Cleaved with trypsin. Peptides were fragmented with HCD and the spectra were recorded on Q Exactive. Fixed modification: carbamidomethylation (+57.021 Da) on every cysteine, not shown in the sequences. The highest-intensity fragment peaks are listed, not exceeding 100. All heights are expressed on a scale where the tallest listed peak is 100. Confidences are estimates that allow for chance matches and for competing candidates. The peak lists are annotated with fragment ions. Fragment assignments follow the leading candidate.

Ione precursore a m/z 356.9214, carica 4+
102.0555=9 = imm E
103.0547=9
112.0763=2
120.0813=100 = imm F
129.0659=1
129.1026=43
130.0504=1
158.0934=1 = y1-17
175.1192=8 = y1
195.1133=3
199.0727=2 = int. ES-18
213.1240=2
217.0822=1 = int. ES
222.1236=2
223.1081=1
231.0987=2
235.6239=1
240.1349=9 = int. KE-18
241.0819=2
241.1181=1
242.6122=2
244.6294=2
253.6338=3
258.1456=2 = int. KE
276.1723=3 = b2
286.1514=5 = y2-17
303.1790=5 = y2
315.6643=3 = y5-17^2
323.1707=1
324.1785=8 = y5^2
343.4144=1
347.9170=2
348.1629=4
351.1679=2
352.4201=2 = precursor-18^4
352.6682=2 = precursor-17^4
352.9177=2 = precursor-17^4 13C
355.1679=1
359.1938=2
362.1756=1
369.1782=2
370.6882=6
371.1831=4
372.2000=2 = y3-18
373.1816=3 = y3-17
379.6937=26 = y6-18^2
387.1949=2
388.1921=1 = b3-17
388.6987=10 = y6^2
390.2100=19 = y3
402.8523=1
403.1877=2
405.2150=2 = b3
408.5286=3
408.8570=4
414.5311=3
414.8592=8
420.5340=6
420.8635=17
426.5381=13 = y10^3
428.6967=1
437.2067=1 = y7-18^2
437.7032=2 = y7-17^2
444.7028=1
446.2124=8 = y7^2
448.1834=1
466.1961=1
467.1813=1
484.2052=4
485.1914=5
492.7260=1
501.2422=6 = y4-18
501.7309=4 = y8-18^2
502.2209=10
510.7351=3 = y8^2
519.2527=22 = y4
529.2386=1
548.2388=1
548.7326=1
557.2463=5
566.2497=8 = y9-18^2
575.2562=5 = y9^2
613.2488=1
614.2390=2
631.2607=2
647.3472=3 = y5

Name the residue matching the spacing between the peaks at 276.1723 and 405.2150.
The gap is 129.0427, which matches glutamate (E), residue mass 129.0426.

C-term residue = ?
Residue: arginine (R).

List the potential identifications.
FKEEDEKESQR (very strong)

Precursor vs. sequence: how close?
-1.0 ppm, based on a calculated m/z of 356.9218.

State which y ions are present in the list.
y1, y2, y3, y4, y5, y6, y7, y8, y9 and y10.

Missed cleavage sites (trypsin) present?
2, C-terminal to K2 and K7.

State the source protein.
Heat shock protein SSA1 (SSA1, P10591), residues 522 to 532 (shared; other genes: 1).